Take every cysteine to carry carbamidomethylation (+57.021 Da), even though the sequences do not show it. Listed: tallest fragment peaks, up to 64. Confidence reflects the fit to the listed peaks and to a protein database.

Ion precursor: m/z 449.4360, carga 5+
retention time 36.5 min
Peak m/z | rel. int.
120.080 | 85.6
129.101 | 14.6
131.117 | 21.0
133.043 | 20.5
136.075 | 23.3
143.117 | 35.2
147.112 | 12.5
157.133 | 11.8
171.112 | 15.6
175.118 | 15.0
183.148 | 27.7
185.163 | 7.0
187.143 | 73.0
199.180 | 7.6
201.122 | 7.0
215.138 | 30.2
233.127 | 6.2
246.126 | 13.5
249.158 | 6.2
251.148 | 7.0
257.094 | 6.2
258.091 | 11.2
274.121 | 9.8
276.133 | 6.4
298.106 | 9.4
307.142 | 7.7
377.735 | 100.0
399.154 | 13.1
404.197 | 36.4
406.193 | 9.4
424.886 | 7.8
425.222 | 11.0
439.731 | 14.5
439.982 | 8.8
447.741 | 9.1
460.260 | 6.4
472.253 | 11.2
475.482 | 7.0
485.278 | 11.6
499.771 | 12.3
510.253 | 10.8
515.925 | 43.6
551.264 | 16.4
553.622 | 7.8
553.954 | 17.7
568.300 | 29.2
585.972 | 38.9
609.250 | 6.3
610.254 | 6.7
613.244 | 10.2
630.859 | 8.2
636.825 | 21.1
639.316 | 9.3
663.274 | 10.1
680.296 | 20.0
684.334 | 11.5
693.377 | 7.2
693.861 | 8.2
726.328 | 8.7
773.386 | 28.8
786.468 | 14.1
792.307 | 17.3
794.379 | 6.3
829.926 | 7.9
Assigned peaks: y1 = 175.118 | y4 = 485.278 | y6++ = 377.735 | y8++ = 499.771 | y9++ = 568.300 | y10++ = 636.825 | y10+++ = 424.886 | y11++ = 693.377 | y12++ = 773.386 | y12+++ = 515.925 | y13++ = 829.926 | y13+++ = 553.622 | y14+++ = 585.972 | y15+++ = 639.316 | b2 = 215.138 | a2 = 187.143 | imm. C(cam) = 133.043 | y10+++ isotope = 425.222
Top hit: TLLCPICLHHEDLRPNVR (almost certain)
Modified residues: only the fixed ones | Elemental formula: C96H159N31O27S2 | Precursor error: -1.2 ppm | Intensity explained: 43% | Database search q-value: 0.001 | Protein: C2H2-type domain-containing protein (row-1, A5JYT9) | Residues: 331-348

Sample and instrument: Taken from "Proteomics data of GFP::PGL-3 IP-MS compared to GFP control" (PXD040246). Sample origin: Caenorhabditis elegans. The sample: material: embryos; treatment: heat stress (26 °C); extract: GFP-Trap immunoprecipitation. For digestion, trypsin was used. Spectra from Orbitrap Exploris 480, fragmentation method HCD.